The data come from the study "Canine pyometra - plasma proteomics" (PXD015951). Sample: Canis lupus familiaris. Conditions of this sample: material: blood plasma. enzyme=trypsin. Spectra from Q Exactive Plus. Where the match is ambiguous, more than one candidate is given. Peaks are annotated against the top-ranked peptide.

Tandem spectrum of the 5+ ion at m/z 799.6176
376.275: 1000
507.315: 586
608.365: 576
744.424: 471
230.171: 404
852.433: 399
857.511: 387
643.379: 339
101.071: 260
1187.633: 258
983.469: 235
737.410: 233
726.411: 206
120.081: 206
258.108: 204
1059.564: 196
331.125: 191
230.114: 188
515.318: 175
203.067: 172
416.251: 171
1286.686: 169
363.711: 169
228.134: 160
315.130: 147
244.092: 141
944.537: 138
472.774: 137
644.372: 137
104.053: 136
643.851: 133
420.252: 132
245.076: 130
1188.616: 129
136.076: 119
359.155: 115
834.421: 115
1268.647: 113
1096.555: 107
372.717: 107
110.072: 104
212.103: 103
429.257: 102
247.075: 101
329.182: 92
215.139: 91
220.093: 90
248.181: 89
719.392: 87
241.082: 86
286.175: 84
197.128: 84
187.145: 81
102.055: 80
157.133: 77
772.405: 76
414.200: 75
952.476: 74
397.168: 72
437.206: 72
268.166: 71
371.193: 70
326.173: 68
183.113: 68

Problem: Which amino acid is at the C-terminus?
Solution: Lysine (K).

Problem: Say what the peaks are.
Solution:
mz,ion
101.071,immonium Q
102.055,immonium E
104.053,immonium M
187.145,internal TL-CO
197.128,internal TL-H2O
203.067,internal SD
212.103,internal QT-H2O
215.139,internal TL
228.134,internal VQ
230.114,internal QT
230.171,tag ion
244.092,internal DQ
245.076,internal DE
247.075,internal MD
258.108,internal QE
268.166,internal LTA-H2O
286.175,internal LTA
315.130,internal QEG
329.182,internal VQT
331.125,internal SDQ
359.155,internal TQE
371.193,internal QEL
376.275,y1+
414.200,internal VQEG
416.251,b1+
507.315,y2+
515.318,b2+
608.365,y3+
643.379,b3+
719.392,y4-H2O+
726.411,b4-H2O+
737.410,y4+
744.424,b4+
834.421,y5-H2O+
852.433,y5+
857.511,b5+
944.537,b6+
983.469,y6+
1059.564,b7+
1096.555,y7+
1187.633,b8+
1188.616,y19-H2O++
1268.647,y9+
1286.686,b9+

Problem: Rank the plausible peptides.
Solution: [TMT6plex]-WVQTLSDQVQEGVLNTQVTQELTALMDETMK[TMT6plex] - very strong, 99%

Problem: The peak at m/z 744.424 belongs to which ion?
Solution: That peak, m/z 744.424, is b4+: the first 4 residues (WVQT), charge 1+.

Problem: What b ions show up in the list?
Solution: b1, b2, b3, b4, b5, b6, b7, b8 and b9.

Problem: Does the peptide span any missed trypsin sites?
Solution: Zero missed sites.

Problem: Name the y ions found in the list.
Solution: y1, y2, y3, y4, y5, y6, y7 and y9.